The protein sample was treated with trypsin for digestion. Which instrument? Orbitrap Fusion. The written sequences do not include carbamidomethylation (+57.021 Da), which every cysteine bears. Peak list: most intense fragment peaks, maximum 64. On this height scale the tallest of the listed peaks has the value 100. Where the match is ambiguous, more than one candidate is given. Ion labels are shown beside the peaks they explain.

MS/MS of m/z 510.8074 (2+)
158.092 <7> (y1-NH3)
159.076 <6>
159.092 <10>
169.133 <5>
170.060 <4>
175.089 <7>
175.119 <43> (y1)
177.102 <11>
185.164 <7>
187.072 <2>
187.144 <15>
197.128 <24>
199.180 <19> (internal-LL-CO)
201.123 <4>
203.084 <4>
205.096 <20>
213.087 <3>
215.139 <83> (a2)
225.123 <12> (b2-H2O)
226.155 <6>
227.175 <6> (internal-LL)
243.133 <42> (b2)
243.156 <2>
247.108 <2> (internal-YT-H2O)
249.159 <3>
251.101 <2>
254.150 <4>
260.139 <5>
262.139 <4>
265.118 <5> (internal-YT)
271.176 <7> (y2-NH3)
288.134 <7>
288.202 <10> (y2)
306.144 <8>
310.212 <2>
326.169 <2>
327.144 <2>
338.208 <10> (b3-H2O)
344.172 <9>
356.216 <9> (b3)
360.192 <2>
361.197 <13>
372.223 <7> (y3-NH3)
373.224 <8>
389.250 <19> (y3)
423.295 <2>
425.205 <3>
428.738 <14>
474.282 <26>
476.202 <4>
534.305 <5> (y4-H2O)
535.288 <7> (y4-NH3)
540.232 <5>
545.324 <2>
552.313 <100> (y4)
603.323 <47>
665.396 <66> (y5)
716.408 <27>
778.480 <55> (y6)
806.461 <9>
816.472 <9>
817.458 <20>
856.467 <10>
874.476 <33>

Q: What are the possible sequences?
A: {"ELLIYTLR": "firm, 99%"}
Looks chimeric with: FGTLEIWR (2+), giving b2 205.096, b3 306.144, y2 361.197, y3 474.282, y4 603.323, y5 716.408, y6 817.458, y7 874.476